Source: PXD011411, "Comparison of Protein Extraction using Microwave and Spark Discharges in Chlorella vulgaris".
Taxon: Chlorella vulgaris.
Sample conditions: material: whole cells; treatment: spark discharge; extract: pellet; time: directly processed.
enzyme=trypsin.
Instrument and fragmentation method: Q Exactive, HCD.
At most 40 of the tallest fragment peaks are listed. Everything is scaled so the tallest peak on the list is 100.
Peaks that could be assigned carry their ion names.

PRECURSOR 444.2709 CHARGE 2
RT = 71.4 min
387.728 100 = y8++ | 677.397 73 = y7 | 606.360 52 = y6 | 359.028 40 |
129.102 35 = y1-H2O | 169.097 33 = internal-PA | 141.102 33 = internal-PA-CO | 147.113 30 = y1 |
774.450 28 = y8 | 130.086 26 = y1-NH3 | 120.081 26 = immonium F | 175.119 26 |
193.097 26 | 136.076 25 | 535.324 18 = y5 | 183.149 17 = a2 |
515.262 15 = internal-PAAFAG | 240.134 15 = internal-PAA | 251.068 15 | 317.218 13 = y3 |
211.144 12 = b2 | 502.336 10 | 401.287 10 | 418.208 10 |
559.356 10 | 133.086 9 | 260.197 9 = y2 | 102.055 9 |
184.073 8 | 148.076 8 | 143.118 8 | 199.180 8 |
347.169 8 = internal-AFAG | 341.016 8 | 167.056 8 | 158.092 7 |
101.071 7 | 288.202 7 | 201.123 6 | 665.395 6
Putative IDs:
1) LPAAFAGIK - high
Intensity explained: 67% | Cleavages seen: 7 of 8 | Taxon: Chlorella vulgaris